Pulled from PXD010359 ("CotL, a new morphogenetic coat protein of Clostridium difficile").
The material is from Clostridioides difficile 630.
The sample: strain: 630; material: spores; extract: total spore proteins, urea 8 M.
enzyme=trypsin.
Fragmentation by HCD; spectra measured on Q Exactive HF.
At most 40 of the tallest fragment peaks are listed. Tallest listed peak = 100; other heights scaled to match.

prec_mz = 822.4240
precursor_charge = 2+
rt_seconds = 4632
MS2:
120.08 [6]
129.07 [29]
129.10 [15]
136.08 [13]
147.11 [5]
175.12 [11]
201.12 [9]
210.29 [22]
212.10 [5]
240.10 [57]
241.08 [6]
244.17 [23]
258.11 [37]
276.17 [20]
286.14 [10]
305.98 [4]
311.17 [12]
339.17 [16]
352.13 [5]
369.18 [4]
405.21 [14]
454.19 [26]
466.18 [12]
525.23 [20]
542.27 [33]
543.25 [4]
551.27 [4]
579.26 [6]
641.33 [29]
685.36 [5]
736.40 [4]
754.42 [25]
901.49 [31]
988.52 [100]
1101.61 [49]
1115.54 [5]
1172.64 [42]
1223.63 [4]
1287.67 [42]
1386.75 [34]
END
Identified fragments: 175.12 [y1 +R]; 276.17 [y2 +T]; 405.21 [y3 +E]; 542.27 [y4 +H]; 641.33 [y5 +V]; 754.42 [y6 +I]; 901.49 [y7 +F]; 988.52 [y8 +S]; 1101.61 [y9 +L]; 1172.64 [y10 +A]; 1287.67 [y11 +D]; 1386.75 [y12 +V]; 258.11 [b2 +EQ]; 543.25 [b5 +VDA]; 736.40 [y6-H2O]; 685.36 [y12-NH3^2+]; 240.10 [b2-H2O]; 241.08 [b2-NH3]; 339.17 [b3-H2O]; 454.19 [b4-H2O]; 525.23 [b5-H2O]; 201.12 [internal-LS]; 286.14 [internal-VDA]; 120.08 [imm(F)]
Match: EQVDALSFIVHETR
Estimated confidence: 0.99
PTMs: none | Molecular formula: C72H114N20O24 | Precursor error: +1.2 ppm | Matched intensity: 79% | Backbone bonds with an ion: 12 of 13 | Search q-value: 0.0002 | Source protein: Elongation factor 4 (lepA, Q182F4) | Protein positions: 495-508 | Measured neutral mass: 1642.833 Da